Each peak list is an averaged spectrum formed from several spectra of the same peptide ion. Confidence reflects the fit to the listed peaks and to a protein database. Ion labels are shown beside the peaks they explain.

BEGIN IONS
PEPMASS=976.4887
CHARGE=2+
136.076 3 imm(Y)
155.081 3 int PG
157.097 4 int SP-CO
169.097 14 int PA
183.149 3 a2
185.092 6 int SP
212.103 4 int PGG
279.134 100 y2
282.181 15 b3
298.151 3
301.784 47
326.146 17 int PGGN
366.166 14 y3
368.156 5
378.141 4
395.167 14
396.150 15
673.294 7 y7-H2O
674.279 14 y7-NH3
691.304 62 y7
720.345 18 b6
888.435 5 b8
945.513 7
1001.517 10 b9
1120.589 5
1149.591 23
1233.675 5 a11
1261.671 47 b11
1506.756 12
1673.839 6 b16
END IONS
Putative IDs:
  IPAWDHPALFIPGGNSPY, 90%
PTMs: none; Calculated mass: 1950.9628 Da; Explained intensity: 72%; Protein: Esterase YbfF (ybfF, P75736); Location: 191-208; Protein's organism: Escherichia coli; Order not fixed by the main ion series: I1-A3, W4-H6, P7-A8, F10-I11, P12-N15, P17-Y18

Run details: In terms of species, the sample is from Escherichia coli. MS2 fragmentation method: HCD.